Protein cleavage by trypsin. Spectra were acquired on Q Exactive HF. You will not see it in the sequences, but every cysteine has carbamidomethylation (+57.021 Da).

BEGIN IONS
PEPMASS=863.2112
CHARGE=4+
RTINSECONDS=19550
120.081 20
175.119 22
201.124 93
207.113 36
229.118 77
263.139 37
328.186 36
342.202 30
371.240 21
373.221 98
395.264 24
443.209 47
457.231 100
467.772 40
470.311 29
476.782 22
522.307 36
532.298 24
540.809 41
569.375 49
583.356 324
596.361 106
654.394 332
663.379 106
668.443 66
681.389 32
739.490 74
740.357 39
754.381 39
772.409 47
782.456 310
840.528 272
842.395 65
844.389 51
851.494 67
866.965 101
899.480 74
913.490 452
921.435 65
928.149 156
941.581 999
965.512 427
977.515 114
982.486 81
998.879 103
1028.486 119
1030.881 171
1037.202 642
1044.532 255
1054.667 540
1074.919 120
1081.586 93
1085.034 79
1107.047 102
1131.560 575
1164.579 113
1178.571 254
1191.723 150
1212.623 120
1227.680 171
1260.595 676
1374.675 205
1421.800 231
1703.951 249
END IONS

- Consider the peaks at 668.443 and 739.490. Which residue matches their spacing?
  Gap 71.047: alanine (A), residue mass 71.037.

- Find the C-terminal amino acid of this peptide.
  That is arginine (R).

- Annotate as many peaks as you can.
  175.119 [y1] | 371.240 [y3] | 470.311 [y4] | 569.375 [y5] | 668.443 [y6] | 739.490 [y7] | 840.528 [y8] | 941.581 [y9] | 1054.667 [y10] | 1191.723 [y11] | 596.361 [y11^2+] | 1421.800 [y13] | 965.512 [y26^3+] | 229.118 [b2] | 342.202 [b3] | 457.231 [b4] | 928.149 [b25^3+] | 201.124 [a2] | 328.186 [int. IDV] | 395.264 [int. VVVP] | 120.081 [imm(F)]

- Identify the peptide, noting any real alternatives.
  DLIDVLSPDTVRDDDFLVTEHLTTAVVVVPR - very strong
Probable second peptide in the scan: EAGKPVVVATQMLESMMQAPLPTR/3 at m/z 862.12, with 373.221 [y3] | 583.356 [y5] | 654.394 [y6] | 681.389 [b7] | 782.456 [y7] | 851.494 [b9] | 913.490 [y8] | 1044.532 [y9] | 1131.560 [y10]